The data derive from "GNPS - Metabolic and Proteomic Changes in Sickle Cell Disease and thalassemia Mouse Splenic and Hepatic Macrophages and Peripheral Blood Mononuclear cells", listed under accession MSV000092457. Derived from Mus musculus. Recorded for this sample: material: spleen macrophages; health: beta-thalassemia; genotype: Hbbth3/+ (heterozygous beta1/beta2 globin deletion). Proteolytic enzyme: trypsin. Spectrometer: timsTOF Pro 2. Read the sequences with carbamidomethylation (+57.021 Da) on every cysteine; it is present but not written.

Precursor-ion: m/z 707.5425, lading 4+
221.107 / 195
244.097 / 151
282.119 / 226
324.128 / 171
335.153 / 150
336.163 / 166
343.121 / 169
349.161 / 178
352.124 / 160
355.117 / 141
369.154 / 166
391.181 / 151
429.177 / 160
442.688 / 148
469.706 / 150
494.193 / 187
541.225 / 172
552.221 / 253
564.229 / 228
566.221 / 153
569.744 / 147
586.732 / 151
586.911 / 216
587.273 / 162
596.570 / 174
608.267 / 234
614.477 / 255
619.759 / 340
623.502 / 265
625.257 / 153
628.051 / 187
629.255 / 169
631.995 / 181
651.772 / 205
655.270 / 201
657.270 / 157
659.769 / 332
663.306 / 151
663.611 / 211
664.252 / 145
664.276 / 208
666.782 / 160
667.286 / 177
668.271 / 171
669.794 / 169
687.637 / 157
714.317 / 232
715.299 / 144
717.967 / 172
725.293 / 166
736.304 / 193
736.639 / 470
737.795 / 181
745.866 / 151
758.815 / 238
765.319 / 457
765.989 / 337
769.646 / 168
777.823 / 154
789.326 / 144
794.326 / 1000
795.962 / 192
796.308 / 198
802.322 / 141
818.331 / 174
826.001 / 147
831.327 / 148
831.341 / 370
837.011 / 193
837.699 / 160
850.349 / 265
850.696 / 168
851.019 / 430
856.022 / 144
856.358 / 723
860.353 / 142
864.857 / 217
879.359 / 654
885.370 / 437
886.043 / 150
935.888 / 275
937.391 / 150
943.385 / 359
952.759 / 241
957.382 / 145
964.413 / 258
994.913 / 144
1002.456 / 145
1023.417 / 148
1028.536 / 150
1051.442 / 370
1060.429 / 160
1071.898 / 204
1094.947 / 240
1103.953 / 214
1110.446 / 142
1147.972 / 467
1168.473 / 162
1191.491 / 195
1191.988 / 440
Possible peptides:
1. SSSGQSSGYTQHGSGSGHSSSYEQ[Deamidated]HGSR 0.75
2. none of these 0.25
Precursor neutral mass: 2826.141 Da
Explained peaks: b(3)-H2O = 244.097; int HGS = 282.119; int Q[Deamidated]HG = 324.128; int SGHS = 369.154; b(5)-H2O = 429.177; y(10)^2+ = 569.744; y(18)^3+ = 629.255; y(12)^2+ = 666.782; b(14)-H2O^2+ = 667.286; y(6) = 714.317; y(21)^3+ = 736.304; y(21)^3+ 13C = 736.639; y(22)^3+ = 765.319; y(23)^3+ = 794.326; y(16)-NH3^2+ = 802.322; b(25)^3+ = 837.011; b(26)^3+ = 856.022; y(7)-NH3 = 860.353; y(17)^2+ = 879.359; y(18)^2+ = 943.385; y(8) = 964.413; y(9) = 1051.442; y(21)-H2O^2+ = 1094.947; y(21)^2+ = 1103.953